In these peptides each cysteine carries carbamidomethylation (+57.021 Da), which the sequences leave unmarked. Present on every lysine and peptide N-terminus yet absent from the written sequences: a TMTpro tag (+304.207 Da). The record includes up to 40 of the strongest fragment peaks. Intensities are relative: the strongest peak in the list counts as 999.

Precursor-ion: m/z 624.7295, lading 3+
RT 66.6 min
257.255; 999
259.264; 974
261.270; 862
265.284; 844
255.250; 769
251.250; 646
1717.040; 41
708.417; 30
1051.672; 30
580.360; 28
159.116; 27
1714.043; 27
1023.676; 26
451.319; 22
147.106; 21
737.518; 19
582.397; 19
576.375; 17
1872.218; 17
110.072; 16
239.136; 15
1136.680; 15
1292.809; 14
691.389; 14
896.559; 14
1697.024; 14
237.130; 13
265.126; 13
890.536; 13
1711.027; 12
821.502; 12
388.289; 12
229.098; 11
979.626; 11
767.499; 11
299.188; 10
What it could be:
1. KVSQIQEK (0.90)
Elemental formula: C65[13C]21H149N15[15N]6O23 | Monoisotopic mass: 1871.1662 Da | Intensity explained: 3% | Cleavages seen: 5 of 7 | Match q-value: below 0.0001
Ions assigned:
y3	708.417
b4	1051.672
y2	580.360
a4	1023.676
y1	451.319
b1	737.518
b6	1292.809
y3-NH3	691.389
y4	821.502

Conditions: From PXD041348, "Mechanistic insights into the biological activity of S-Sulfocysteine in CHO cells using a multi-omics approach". Biological source: Cricetulus griseus. The sample: run type: fraction series; strain: CHO-K1 GS; material: cells; extract: tryptic peptides, high pH reversed-phase fraction; fraction: fraction 4. The protein sample was treated with trypsin for digestion. MS used: timsTOF Pro.